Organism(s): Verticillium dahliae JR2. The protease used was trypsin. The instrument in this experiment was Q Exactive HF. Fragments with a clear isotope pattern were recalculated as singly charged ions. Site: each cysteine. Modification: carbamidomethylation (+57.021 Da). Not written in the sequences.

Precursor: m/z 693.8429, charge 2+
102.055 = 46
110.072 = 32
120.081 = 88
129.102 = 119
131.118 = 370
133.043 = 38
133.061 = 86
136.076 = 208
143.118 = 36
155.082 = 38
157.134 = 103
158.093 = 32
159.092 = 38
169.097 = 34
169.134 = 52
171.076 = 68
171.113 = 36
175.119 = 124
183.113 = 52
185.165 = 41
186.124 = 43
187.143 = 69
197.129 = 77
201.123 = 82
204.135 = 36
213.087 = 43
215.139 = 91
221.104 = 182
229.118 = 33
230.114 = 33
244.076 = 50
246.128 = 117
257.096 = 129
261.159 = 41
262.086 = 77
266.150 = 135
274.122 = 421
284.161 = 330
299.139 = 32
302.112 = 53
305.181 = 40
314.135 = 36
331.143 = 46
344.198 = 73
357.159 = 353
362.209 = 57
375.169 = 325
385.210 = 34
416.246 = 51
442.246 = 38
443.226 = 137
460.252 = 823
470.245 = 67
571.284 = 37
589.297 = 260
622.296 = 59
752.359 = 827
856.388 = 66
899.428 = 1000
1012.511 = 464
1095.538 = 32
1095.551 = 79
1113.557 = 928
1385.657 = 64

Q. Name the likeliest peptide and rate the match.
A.
  LCTLFYEPSTR (0.99)

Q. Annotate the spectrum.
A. 102.055 is imm E; 120.081 is imm F; 133.043 is imm C(cam); 136.076 is imm Y; 158.093 is y1-NH3; 175.119 is y1; 187.143 is internal-TL-CO; 197.129 is internal-TL-H2O; 215.139 is internal-TL; 244.076 is internal-CT-H2O; 246.128 is a2; 261.159 is internal-LF; 262.086 is internal-CT; 274.122 is b2; 314.135 is internal-EPS; 344.198 is internal-TLF-H2O; 357.159 is b3-H2O; 362.209 is internal-TLF; 375.169 is b3; 442.246 is y4-H2O; 443.226 is y4-NH3; 460.252 is y4; 470.245 is b4-H2O; 571.284 is y5-H2O; 589.297 is y5; 752.359 is y6; 899.428 is y7; 1012.511 is y8; 1095.551 is y9-H2O; 1113.557 is y9

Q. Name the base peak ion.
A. m/z 899.428 represents y7, namely the last 7 residues (FYEPSTR), charge 1+.